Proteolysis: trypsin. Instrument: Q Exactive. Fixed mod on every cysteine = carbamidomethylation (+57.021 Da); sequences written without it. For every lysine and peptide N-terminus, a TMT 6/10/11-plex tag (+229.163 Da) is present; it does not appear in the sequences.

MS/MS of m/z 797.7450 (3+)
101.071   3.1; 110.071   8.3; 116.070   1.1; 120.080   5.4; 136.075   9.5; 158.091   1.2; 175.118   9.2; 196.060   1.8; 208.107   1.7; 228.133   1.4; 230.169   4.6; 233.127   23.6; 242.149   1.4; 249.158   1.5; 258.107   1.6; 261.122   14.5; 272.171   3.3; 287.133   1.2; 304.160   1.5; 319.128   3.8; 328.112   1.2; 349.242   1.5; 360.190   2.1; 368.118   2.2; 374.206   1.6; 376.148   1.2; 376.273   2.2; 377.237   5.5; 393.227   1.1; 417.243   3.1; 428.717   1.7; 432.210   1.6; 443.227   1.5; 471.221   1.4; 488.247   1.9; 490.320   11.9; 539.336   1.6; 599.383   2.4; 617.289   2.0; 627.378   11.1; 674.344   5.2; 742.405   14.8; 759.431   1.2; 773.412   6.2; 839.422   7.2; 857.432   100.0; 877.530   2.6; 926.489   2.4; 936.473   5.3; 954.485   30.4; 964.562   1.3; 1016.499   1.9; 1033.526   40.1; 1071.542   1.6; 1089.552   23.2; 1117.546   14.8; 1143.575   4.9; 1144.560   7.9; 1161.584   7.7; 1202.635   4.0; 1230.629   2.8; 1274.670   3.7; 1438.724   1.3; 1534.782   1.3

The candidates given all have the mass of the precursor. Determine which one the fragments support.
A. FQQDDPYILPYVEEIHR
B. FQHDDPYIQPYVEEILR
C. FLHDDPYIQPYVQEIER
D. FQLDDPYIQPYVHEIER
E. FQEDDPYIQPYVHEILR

(C)
Matched b and y ion counts: 2 for A, 2 for B, 18 for C, 4 for D and 2 for E.

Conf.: 99%
Assignments: immonium Q 101.071, immonium H 110.071, immonium F 120.080, immonium Y 136.075, y1-NH3 158.091, y1 175.118, internal VQ 228.133, cleaved tag 230.169, internal PY-CO 233.127, internal IQ 242.149, internal QE 258.107, internal PY 261.122, y2-NH3 287.133, y2 304.160, internal DDP 328.112, a1 349.242, internal PYV 360.190, internal HDD 368.118, internal PYI 374.206, internal DPY 376.148, b1 377.237, y3 417.243, internal QPYV 488.247, b2 490.320, a3 599.383, internal PYVQE 617.289, b3 627.378, y5 674.344, b4 742.405, y6 773.412, b5-H2O 839.422, b5 857.432, a6 926.489, y7 936.473, b6 954.485, y8-NH3 1016.499, y8 1033.526, a7 1089.552, b7 1117.546, y9-H2O 1143.575, y9-NH3 1144.560, y9 1161.584, a8 1202.635, b8 1230.629, y10 1274.670, b10-NH3 1438.724, y12 1534.782